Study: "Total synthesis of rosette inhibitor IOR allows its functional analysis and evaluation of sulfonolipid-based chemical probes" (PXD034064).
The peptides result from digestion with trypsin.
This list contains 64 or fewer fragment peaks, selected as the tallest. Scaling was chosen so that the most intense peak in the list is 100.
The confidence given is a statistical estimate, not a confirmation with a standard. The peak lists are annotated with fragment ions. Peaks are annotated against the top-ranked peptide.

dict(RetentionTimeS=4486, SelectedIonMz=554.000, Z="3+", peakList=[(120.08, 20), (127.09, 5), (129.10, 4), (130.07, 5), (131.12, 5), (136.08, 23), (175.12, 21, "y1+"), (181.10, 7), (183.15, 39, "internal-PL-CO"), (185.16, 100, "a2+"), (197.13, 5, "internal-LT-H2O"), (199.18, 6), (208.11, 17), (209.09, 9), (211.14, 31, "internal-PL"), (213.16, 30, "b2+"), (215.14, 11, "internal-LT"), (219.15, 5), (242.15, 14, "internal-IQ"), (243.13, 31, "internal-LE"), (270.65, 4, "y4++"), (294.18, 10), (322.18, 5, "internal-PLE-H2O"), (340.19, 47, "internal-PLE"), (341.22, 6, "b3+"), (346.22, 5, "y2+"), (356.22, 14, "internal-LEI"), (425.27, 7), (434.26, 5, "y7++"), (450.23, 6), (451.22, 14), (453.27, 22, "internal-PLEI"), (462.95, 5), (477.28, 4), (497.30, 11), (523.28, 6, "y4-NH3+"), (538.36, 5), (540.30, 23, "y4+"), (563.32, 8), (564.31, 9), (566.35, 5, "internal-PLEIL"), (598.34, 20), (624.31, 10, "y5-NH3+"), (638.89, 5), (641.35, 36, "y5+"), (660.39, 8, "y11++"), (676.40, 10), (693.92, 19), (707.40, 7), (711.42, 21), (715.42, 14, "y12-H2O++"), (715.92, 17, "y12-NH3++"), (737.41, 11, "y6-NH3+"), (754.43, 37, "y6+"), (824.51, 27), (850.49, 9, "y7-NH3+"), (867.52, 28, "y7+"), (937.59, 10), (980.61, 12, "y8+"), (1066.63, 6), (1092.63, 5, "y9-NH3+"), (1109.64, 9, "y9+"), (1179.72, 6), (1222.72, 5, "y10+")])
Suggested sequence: VIQPLEILLTGHK(+43.01)R - highly likely, 90%
Mods: carbamylation on K13 | Theoretical neutral mass: 1658.9832 Da | Share of listed intensity explained: 66% | Bond coverage: 11 of 13 | Neutral mass: 1658.978 Da | Order not shown by the fragments: V1-I2, G11-H12